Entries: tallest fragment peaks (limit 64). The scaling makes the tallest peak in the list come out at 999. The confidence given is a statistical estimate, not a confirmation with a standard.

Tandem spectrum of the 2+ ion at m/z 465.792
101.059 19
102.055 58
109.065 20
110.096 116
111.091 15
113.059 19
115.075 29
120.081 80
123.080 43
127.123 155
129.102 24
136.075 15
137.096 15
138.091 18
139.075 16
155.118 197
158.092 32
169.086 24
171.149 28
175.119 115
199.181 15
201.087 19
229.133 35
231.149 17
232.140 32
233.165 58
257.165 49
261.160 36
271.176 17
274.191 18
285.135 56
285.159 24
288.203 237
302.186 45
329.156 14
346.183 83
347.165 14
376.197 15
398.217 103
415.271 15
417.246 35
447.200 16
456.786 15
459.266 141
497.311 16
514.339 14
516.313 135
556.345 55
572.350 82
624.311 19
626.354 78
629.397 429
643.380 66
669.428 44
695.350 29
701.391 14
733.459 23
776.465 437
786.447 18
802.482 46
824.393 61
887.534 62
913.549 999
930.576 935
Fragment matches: 175.119 is y1+ +R | 288.203 is y2+ +L | 417.246 is y3+ +E | 516.313 is y4+ +V | 629.397 is y5+ +L | 776.465 is y6+ +F | 155.118 is b1+ +[Delta:H(2)C(2)]-K | 302.186 is b2+ +F | 415.271 is b3+ +L | 514.339 is b4+ +V | 643.380 is b5+ +E | 158.092 is y1-NH3+ | 271.176 is y2-NH3+ | 285.159 is b2-NH3+ | 497.311 is b4-NH3+ | 626.354 is b5-NH3+ | 127.123 is a1+ | 274.191 is a2+ | 456.786 is prec-H2O++ | 930.576 is prec+ | 102.055 is Imm-E | 120.081 is Imm-F
Putative peptide: [Delta:H(2)C(2)]-KFLVELR
Estimated confidence: probable
Backbone bonds with an ion: 6 of 6; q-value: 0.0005; Residues the ladder does not order: none

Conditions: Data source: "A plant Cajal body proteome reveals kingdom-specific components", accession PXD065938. The biological material was derived from Nicotiana benthamiana. Enzyme used for proteolysis: trypsin. Charge deconvolution was applied to those fragments whose charge was readable.